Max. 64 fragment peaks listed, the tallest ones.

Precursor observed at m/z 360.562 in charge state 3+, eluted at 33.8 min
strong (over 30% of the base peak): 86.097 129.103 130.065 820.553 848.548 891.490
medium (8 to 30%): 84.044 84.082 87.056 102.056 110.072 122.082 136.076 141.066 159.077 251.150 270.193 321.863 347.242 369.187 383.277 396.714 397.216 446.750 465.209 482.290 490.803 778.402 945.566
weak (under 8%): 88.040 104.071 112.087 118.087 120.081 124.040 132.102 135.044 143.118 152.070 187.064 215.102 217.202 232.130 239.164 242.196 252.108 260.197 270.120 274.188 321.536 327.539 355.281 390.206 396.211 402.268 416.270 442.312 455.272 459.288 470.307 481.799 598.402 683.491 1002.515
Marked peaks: y1 = 118.087 | y2 = 232.130 | y3 = 369.187 | b2 = 270.193 | b3 = 383.277 | b4 = 470.307 | b5 = 598.402 | b7 = 848.548 | b8++ = 481.799 | y2-NH3 = 215.102 | b6-H2O++ = 347.242 | b7-NH3++ = 416.270 | b8-NH3 = 945.566 | a2 = 242.196 | a3 = 355.281 | a4 = 442.312 | a7 = 820.553 | imm. K-NH3 = 84.082 | imm. L/I = 86.097 | imm. N = 87.056 | imm. H = 110.072 | imm. R-NH3 = 112.087
Peptide matches:
* RLLSKIHNV 99%
Elemental formula: C48H86N16O12
Calculated monoisotopic mass: 1078.6611 Da
Intensity explained: 51%
Cleavages seen: 7 of 8
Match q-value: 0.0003
Protein match: DNA mismatch repair protein Msh6 (MSH6, P52701)
Protein positions: 820-828
Measured neutral mass: 1078.664 Da
Order taken from the database: R1-L2

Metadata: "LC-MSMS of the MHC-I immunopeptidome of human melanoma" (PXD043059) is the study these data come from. Sample species: Homo sapiens. Recorded for this sample: extract: MHC class I immunoprecipitated peptides. The samples were not digested with a protease. Run on orbitrap.